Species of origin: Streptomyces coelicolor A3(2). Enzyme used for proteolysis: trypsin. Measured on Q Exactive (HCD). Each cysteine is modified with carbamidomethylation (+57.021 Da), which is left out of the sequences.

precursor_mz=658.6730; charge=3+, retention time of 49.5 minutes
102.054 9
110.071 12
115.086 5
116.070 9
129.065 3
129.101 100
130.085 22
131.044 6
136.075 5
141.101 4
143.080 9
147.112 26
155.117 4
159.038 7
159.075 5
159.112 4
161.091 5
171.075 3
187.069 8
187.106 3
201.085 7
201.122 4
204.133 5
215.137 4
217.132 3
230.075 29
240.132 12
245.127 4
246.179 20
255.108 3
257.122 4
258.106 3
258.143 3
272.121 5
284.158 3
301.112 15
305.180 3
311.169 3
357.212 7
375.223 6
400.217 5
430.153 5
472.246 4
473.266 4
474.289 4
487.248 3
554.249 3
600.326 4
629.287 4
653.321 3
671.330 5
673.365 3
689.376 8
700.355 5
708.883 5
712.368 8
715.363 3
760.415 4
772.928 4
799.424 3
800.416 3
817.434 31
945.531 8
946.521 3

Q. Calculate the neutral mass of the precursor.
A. Neutral mass: 1972.997 Da; formula: (m/z − 1.00728) × 3.

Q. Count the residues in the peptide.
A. It has 20 residues.

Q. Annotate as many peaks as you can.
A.
102.054 → immonium E
115.086 → int. AA-CO
129.065 → int. GA
129.101 → y1-H2O
130.085 → y1-NH3
131.044 → a1
143.080 → int. AA
147.112 → y1
159.038 → b1
159.075 → int. AS
159.112 → int. SV-CO
187.106 → int. SV
201.085 → int. AE
201.122 → int. SL
230.075 → b2
240.132 → int. EK-H2O
246.179 → y2
257.122 → int. GAGA
258.143 → int. EK
272.121 → int. AAE
301.112 → b3
357.212 → y3-H2O
375.223 → y3
400.217 → y9-H2O++
430.153 → b4
473.266 → y10++
474.289 → y4
629.287 → b6
673.365 → y14++
689.376 → y7
708.883 → y15++
760.415 → y8
772.928 → y16++
799.424 → y9-H2O
800.416 → y9-NH3
817.434 → y9
945.531 → y10

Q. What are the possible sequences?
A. [+43.0058]-DAAEKAAESLKGAGASVEVK
Confidence in the match: probable, 90%

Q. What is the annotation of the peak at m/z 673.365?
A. What appears at m/z 673.365 is y14++, namely the last 14 residues (AESLKGAGASVEVK), charge 2+.

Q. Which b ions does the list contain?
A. b1, b2, b3, b4 and b6.

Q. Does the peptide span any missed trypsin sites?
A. The peptide has 2, after K5 and K11.